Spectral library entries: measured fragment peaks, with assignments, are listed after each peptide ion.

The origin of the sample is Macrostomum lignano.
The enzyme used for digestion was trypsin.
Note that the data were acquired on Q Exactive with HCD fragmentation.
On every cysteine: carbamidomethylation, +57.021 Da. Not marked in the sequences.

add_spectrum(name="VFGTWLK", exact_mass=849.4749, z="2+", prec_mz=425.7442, m_z=[103.055, 110.072, 120.081, 129.102, 130.065, 130.086, 132.081, 136.076, 140.143, 147.113, 159.092, 175.119, 176.107, 177.102, 183.149, 187.087, 205.097, 219.150, 225.102, 233.128, 236.928, 242.186, 247.144, 249.158, 255.148, 260.139, 260.197, 261.123, 263.140, 270.124, 272.176, 288.134, 299.150, 300.170, 306.144, 309.134, 327.145, 345.156, 412.234, 430.244, 446.218, 446.275, 448.197, 458.239, 464.228, 474.213, 492.220, 532.292, 547.320, 559.303, 572.333, 577.313, 586.335, 587.295, 604.345, 656.487, 751.413, 753.337], h=[2, 1, 100, 9, 3, 6, 2, 4, 2, 10, 46, 1, 2, 2, 1, 5, 2, 27, 2, 3, 1, 2, 3, 1, 1, 3, 15, 3, 5, 1, 4, 5, 2, 2, 4, 1, 21, 7, 1, 2, 3, 4, 1, 2, 3, 2, 1, 1, 2, 1, 1, 1, 3, 2, 15, 1, 8, 2], ion=["", "", "immonium F", "y1-H2O", "", "y1-NH3", "", "", "", "y1", "immonium W", "", "", "int(FG-CO)", "", "", "int(FG)", "a2", "", "", "", "y2-H2O", "b2", "", "", "int(TW-CO)", "y2", "", "", "int(TW-H2O)", "int(WL-CO)", "int(TW)", "", "int(WL)", "int(FGT)", "", "int(GTW-H2O)", "int(GTW)", "", "", "", "y3", "", "int(GTWL)", "", "", "int(FGTW)", "", "y4", "", "", "", "y5-H2O", "", "y5", "", "y6", ""])
Chance of being right: 99%

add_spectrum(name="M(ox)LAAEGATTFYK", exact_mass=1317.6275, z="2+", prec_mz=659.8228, m_z=[100.113, 101.006, 101.072, 102.056, 103.022, 104.071, 104.108, 104.983, 110.072, 120.081, 122.082, 129.102, 130.032, 130.087, 131.016, 134.993, 136.076, 141.102, 143.118, 145.032, 147.113, 150.988, 153.004, 167.020, 169.097, 169.134, 171.113, 173.129, 174.160, 175.119, 177.004, 184.073, 189.004, 195.015, 195.051, 197.129, 201.124, 209.030, 210.025, 215.139, 219.116, 222.025, 225.025, 233.132, 240.134, 242.150, 258.145, 261.127, 265.002, 268.166, 283.013, 310.176, 332.164, 341.158, 341.218, 387.199, 416.999, 457.244, 558.294, 642.047, 787.400, 916.440, 987.478, 1058.516], h=[10, 12, 10, 13, 16, 14, 32, 9, 13, 34, 75, 79, 9, 16, 16, 81, 32, 11, 12, 10, 25, 12, 10, 69, 9, 42, 9, 51, 17, 30, 100, 46, 17, 24, 10, 20, 20, 23, 12, 11, 10, 19, 30, 97, 17, 15, 9, 57, 9, 20, 75, 15, 37, 16, 10, 19, 23, 14, 11, 15, 24, 13, 23, 26], ion=["", "", "", "immonium E", "", "", "", "", "", "immonium F", "", "y1-H2O", "", "y1-NH3", "", "", "immonium Y", "", "", "", "y1", "", "", "", "", "", "", "", "", "", "", "", "", "", "", "b2-CH4SO", "", "", "", "", "", "", "", "a2", "", "", "", "b2", "", "b3-CH4SO", "", "y2", "b3", "", "", "", "", "y3", "y4", "", "y7", "y8", "y9", "y10"])
Chance of being right: 99%